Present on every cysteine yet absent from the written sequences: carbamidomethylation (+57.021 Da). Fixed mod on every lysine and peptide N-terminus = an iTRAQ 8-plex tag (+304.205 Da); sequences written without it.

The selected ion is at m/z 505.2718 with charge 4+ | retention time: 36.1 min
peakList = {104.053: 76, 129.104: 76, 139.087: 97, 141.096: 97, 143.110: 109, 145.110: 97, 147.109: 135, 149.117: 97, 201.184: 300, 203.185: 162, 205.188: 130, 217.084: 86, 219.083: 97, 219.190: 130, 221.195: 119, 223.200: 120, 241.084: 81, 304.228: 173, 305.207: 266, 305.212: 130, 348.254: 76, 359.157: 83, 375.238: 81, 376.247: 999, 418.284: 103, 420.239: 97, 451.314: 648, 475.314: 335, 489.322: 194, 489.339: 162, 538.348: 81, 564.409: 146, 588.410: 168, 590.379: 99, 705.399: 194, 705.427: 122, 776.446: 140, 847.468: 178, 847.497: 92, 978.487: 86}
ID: AITDAAMM(+15.99)AEELK [0.55]; or AITDAAM(+15.99)MAEELK [0.45]
Same sequence; the site is what is uncertain.
Fragment assignments (best match):
- 451.314: y1
- 564.409: y2
- 376.247: b1
- 489.339: b2
- 590.379: b3
- 705.399: b4
- 776.446: b5
- 847.497: b6
- 348.254: a1
- 359.157: int(TDAA)
- 104.053: imm M
- 305.212: cleaved tag

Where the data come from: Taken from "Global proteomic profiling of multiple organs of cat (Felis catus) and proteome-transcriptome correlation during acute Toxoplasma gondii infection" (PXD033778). The sample was prepared from Felis catus. Experimental condition: time: 7 days post-infection. Proteins were cut into peptides with trypsin. The measurements were made on TripleTOF 5600.